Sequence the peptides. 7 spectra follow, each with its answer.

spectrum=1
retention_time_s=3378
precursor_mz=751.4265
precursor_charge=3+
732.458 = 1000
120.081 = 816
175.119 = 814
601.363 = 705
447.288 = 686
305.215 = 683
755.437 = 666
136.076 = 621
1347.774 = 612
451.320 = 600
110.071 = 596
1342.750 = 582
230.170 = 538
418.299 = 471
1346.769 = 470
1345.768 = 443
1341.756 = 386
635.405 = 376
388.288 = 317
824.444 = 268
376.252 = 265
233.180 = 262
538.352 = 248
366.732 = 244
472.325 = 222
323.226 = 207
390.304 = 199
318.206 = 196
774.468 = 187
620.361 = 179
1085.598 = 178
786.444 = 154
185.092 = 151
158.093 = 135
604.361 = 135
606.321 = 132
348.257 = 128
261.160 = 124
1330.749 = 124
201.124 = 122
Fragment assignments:
- 732.46: y4
- 120.08: imm. F
- 601.36: b4
- 447.29: b2
- 305.22: whole tag
- 755.44: b6
- 451.32: y1
- 635.41: y3
- 376.25: b1
- 538.35: y2
- 366.73: y4++
- 318.21: y3++
- 348.26: a1
Matches:
1) [TMTpro]-AAPGPGPSTFSFVPPSK[TMTpro]	99%
Modified residues: a TMTpro tag on the N-terminus and a TMTpro tag on K17
Monoisotopic mass: 2251.2498 Da
From protein: Nuclear pore complex protein Nup214 (NUP214, P35658)
Location: 511-527
Species: Homo sapiens

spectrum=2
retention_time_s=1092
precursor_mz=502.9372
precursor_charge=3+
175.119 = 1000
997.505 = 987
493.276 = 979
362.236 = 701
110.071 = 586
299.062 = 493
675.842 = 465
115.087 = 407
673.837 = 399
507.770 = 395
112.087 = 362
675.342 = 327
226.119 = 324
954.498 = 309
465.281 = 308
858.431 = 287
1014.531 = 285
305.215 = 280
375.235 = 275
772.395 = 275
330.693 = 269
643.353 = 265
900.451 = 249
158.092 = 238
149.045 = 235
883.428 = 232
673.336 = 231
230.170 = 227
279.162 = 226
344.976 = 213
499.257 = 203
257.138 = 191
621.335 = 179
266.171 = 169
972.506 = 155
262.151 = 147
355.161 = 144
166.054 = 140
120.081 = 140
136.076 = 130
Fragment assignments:
- 175.12: y1
- 997.51: y8-NH3
- 493.28: b2
- 362.24: b1
- 507.77: y8++
- 112.09: imm. R-NH3
- 226.12: internal PQ
- 465.28: a2
- 1014.53: y8
- 305.22: whole tag
- 375.24: y3
- 772.40: y6-NH3
- 330.69: y5++
- 643.35: y5-NH3
- 900.45: y7-NH3
- 158.09: y1-NH3
- 499.26: y8-NH3++
- 266.17: y4++
- 262.15: y2
- 355.16: internal PQE
Matches:
1) [TMTpro]-GMPQEERLSR	99%
Modified residues: a TMTpro tag on the N-terminus
Monoisotopic mass: 1505.7945 Da
From protein: Spliceosome RNA helicase DDX39B (DDX39B, Q13838)
Location: 320-329
Species: Homo sapiens

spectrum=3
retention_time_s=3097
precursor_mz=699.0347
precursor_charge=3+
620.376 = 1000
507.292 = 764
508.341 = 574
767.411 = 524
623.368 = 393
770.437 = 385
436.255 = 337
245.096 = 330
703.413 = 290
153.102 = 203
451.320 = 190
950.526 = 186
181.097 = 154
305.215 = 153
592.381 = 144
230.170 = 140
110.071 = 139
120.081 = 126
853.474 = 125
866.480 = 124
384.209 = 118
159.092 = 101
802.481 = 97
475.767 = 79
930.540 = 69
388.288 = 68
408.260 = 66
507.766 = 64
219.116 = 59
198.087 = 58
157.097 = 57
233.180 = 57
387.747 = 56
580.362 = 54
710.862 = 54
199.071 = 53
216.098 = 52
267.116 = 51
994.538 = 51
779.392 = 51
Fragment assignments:
- 620.38: b3
- 507.29: b2
- 508.34: y2
- 767.41: b4
- 623.37: y3
- 770.44: y4
- 436.26: b1
- 245.10: internal PM[Oxidation]
- 703.41: b4-CH4SO
- 451.32: y1
- 950.53: y6-CH4SO
- 305.22: whole tag
- 592.38: a3
- 120.08: imm. F
- 853.47: y5-CH4SO
- 866.48: b5
- 802.48: b5-CH4SO
- 475.77: y6-CH4SO++
- 930.54: b6-CH4SO
- 408.26: a1
- 507.77: y6++
- 198.09: internal QS-H2O
- 216.10: internal QS
- 994.54: b6
Matches:
1) [TMTpro]-MAIM[Oxidation]VQSPM[Oxidation]FDGK[TMTpro]	99%
Modified residues: a TMTpro tag on the N-terminus, oxidation on M4, oxidation on M9 and a TMTpro tag on K13
Monoisotopic mass: 2094.0809 Da
From protein: Poly [ADP-ribose] polymerase 1 (PARP1, P09874)
Location: 35-47
Species: Homo sapiens

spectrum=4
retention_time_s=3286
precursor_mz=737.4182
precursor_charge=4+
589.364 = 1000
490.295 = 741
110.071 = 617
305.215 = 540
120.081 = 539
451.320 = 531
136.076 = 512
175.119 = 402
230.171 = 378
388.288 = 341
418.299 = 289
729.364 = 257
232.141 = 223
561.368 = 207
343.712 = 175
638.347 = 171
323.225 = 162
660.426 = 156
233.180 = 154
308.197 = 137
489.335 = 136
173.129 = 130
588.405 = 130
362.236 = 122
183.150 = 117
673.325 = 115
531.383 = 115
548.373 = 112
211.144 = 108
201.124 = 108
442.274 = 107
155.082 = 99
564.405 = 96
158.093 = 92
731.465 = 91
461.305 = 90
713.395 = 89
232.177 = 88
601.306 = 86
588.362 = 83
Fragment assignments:
- 589.36: b3
- 490.30: b2
- 305.22: whole tag
- 120.08: imm. F
- 175.12: y1
- 729.36: y7
- 561.37: a3
- 308.20: internal PPL
- 362.24: b1
- 158.09: y1-NH3
- 601.31: y6
Matches:
1) [TMTpro]-GQVPPLVTTNFLVK[TMTpro]DQGNASPR	90%
Modified residues: a TMTpro tag on the N-terminus and a TMTpro tag on K14
Monoisotopic mass: 2945.6584 Da
From protein: Protein transport protein Sec24C (SEC24C, P53992)
Location: 351-372
Species: Homo sapiens

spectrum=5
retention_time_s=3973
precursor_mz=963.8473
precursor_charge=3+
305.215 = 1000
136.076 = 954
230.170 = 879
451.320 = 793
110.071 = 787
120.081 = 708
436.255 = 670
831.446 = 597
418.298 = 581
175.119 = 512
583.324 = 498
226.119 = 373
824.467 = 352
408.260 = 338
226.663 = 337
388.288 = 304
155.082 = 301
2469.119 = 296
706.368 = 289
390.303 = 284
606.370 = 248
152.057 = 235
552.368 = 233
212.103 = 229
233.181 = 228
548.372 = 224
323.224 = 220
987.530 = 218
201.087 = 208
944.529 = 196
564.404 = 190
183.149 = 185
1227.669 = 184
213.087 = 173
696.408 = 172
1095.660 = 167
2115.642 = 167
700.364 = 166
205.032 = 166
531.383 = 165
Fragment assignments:
- 305.22: whole tag
- 136.08: imm. Y
- 451.32: y1
- 120.08: imm. F
- 436.26: b1
- 583.32: b2
- 824.47: b4
- 408.26: a1
- 987.53: b5
- 564.40: y2
- 696.41: b3
Matches:
1) [TMTpro]-MFLQYYLNEQGDRVYTLK[TMTpro]	90%
Modified residues: a TMTpro tag on the N-terminus and a TMTpro tag on K18
Monoisotopic mass: 2888.5392 Da
From protein: H/ACA ribonucleoprotein complex subunit 3 (NOP10, Q9NPE3)
Location: 1-18
Species: Homo sapiens

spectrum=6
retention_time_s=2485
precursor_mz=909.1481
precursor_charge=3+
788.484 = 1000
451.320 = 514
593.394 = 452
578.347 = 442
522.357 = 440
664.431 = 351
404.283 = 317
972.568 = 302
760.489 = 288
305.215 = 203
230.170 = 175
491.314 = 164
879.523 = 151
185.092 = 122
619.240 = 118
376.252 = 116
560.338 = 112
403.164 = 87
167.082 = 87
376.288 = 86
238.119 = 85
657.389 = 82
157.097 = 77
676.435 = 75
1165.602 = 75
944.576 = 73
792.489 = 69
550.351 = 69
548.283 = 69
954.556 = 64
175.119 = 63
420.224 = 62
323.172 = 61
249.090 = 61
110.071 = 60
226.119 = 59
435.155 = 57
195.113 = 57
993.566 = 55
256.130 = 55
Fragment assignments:
- 788.48: b5
- 451.32: y1
- 593.39: y3
- 578.35: b3
- 522.36: y2
- 664.43: y4
- 404.28: b1
- 972.57: b7
- 760.49: a5
- 305.22: whole tag
- 491.31: b2
- 879.52: y6
- 185.09: internal SP
- 619.24: internal PSAM[Oxidation]TD
- 560.34: b3-H2O
- 403.16: internal PSAM[Oxidation]
- 167.08: internal SP-H2O
- 376.29: a1
- 238.12: internal PSA-H2O
- 657.39: b4-H2O
- 157.10: internal SP-CO
- 944.58: a7
- 792.49: y5
- 550.35: a3
- 954.56: b7-H2O
- 249.09: internal M[Oxidation]T
- 435.16: internal AM[Oxidation]TD
- 993.57: y7
- 256.13: internal PSA
Matches:
1) [TMTpro]-VSSPLPSPSAM[Oxidation]TDAANSQAAAK[TMTpro]	99%
Modified residues: a TMTpro tag on the N-terminus, oxidation on M11 and a TMTpro tag on K22
Monoisotopic mass: 2724.4249 Da
From protein: Transcriptional repressor p66-beta (GATAD2B, Q8WXI9)
Location: 332-353
Species: Homo sapiens

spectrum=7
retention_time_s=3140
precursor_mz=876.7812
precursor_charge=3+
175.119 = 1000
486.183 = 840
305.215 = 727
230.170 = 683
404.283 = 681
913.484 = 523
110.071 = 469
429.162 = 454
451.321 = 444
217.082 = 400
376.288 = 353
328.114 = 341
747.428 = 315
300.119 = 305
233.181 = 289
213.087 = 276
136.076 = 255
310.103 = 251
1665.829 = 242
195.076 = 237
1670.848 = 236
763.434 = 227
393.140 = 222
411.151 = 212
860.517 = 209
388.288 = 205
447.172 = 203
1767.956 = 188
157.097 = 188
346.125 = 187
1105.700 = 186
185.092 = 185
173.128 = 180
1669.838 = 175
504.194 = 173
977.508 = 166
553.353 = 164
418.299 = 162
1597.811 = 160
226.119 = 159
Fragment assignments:
- 175.12: y1
- 486.18: b5-H2O
- 305.22: whole tag
- 913.48: y13++
- 429.16: b4-H2O
- 328.11: b3-H2O
- 213.09: b2-H2O
- 136.08: imm. Y
- 447.17: b4
- 346.13: b3
- 1105.70: y7
- 504.19: b5
- 553.35: y7++
Matches:
1) [Acetyl]-STDTGVSLPSYEEDQGSK[TMTpro]LIR	90%
Modified residues: acetylation on the N-terminus and a TMTpro tag on K18
Monoisotopic mass: 2627.3251 Da
From protein: HIG1 domain family member 1A, mitochondrial (HIGD1A, Q9Y241)
Location: 2-22
Species: Homo sapiens

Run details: The sample under study is from Homo sapiens. Experimental condition: strain: LNCaP; material: nuclear lysate. Digestion: trypsin. Instrument = Orbitrap Exploris 480; fragmentation = HCD.